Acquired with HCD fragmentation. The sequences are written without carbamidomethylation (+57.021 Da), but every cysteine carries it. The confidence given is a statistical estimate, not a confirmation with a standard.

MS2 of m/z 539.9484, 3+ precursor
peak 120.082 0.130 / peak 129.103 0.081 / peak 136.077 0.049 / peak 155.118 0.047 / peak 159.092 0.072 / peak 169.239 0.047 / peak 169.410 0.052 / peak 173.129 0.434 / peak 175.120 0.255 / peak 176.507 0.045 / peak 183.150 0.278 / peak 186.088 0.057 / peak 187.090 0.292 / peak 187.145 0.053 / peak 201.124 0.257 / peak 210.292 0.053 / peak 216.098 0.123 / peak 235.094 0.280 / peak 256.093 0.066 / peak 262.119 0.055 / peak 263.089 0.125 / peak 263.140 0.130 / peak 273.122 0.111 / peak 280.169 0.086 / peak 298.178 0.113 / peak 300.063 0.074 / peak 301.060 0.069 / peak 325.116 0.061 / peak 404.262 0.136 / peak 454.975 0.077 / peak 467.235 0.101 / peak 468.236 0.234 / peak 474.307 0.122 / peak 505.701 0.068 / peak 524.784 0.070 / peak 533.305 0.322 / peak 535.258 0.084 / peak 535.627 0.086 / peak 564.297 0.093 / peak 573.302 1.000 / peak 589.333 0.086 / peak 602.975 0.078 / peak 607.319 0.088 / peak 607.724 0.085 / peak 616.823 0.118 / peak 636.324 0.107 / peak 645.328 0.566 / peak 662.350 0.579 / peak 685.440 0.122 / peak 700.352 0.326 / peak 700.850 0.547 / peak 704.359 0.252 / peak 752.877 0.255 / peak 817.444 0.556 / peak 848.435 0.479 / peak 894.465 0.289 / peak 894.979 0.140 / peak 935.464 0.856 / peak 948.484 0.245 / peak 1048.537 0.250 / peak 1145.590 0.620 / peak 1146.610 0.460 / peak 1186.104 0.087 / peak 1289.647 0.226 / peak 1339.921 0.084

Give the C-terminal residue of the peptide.
That is arginine (R).

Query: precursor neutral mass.
Result 1616.823 Da; calc: (m/z − 1.00728) × 3.

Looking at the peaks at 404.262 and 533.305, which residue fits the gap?
The step is 129.043; glutamate (E) has residue mass 129.043 and matches it.

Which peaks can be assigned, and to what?
y(1) +R 175.12, y(3) +TK 404.26, y(4) +E 533.31, y(5) +E 662.35, y(6) +W 848.44, y(7) +S 935.46, y(7)++ 468.24, y(8) +L 1048.54, y(8)++ 524.78, y(9) +P 1145.59, y(9)++ 573.30, y(10)++ +S 616.82, y(11) +G 1289.65, y(11)++ 645.33, y(13)++ +SQ 752.88, b(2) +LS 201.12, y(9)-H2O++ 564.30, y(11)-H2O++ 636.32, y(12)-H2O++ 700.35, y(12)-NH3++ 700.85, a(2) 173.13, internal QG 186.09, internal SQ 216.10, internal SQG 273.12, internal SPL-H2O 280.17, internal SPL 298.18, imm(W) 159.09

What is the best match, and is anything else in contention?
LSQGSPLSWEETKR
How sure: 0.99
Next best: none

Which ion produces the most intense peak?
At m/z 573.302: y(9)++, corresponding to the last 9 residues (PLSWEETKR), charge 2+.

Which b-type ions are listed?
b2.